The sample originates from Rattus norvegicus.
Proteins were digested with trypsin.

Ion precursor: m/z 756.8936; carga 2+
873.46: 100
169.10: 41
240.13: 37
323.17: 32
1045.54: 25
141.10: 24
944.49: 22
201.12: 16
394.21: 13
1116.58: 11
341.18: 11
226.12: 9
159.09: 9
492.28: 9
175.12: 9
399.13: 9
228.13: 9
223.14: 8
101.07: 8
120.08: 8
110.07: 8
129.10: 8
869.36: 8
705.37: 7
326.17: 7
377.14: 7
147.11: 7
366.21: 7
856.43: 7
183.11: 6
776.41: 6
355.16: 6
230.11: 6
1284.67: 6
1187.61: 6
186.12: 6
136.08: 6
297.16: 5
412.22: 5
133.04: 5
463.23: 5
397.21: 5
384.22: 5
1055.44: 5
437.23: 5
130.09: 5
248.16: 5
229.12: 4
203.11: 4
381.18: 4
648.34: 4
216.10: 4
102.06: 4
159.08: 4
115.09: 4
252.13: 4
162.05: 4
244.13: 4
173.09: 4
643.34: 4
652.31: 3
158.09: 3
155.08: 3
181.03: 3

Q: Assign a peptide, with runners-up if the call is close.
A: DLPAATAPAGPASFAR (prob. 0.99)

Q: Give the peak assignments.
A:
m/z 175.12: y1
m/z 648.34: y6
m/z 705.37: y7
m/z 776.41: y8
m/z 873.46: y9
m/z 437.23: y9(2+)
m/z 944.49: y10
m/z 1045.54: y11
m/z 1116.58: y12
m/z 1187.61: y13
m/z 1284.67: y14
m/z 229.12: b2
m/z 326.17: b3
m/z 397.21: b4
m/z 158.09: y1-NH3
m/z 463.23: y4-NH3
m/z 856.43: y9-NH3
m/z 201.12: a2
m/z 141.10: int. PA-CO
m/z 155.08: int. GP
m/z 159.08: int. AS
m/z 169.10: int. PA
m/z 173.09: int. AT
m/z 226.12: int. PAG
m/z 240.13: int. PAA
m/z 244.13: int. AAT
m/z 297.16: int. APAG
m/z 323.17: int. PAGP
m/z 341.18: int. PAAT
m/z 394.21: int. PAGPA
m/z 412.22: int. PAATA
m/z 120.08: F immonium